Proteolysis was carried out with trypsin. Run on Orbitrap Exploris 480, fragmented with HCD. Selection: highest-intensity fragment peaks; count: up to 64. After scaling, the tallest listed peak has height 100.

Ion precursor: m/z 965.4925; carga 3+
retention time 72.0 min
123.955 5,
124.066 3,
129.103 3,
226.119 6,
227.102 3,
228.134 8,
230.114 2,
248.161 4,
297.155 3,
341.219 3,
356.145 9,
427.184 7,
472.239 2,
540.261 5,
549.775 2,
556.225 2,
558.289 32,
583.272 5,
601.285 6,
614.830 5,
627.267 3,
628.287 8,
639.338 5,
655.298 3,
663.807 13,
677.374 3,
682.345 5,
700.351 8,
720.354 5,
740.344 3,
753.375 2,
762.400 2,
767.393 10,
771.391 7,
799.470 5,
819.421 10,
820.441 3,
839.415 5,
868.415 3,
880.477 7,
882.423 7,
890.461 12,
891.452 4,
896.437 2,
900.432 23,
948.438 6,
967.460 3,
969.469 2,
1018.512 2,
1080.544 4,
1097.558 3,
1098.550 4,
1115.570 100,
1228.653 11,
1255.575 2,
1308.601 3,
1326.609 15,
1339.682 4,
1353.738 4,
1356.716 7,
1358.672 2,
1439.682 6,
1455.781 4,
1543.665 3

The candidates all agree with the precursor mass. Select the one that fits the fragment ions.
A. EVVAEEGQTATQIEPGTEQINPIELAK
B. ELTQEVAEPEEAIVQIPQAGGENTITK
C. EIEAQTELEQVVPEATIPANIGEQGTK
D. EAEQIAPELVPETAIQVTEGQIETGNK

Choice B (ELTQEVAEPEEAIVQIPQAGGENTITK).

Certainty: secure, 99%
Fragment ions: 129.103 is y1-H2O, 226.119 is internal-PQ, 227.102 is internal-EP, 228.134 is internal-VQ, 230.114 is internal-TQ, 248.161 is y2, 297.155 is internal-PQA, 341.219 is internal-IVQ, 356.145 is internal-EPE, 427.184 is internal-AEPE, 472.239 is b4, 549.775 is y11-NH3 2+, 558.289 is y11 2+, 583.272 is b5-H2O, 601.285 is b5, 614.830 is y12 2+, 639.338 is internal-PEEAIV, 682.345 is b6-H2O, 700.351 is b6, 753.375 is b7-H2O, 762.400 is y7, 771.391 is b7, 819.421 is y8, 882.423 is b8-H2O, 890.461 is y9, 900.432 is b8, 1018.512 is y10, 1097.558 is y11-H2O, 1098.550 is y11-NH3, 1115.570 is y11, 1228.653 is y12, 1255.575 is b11, 1308.601 is b12-H2O, 1326.609 is b12, 1339.682 is y13-NH3, 1356.716 is y13, 1439.682 is b13, 1455.781 is y14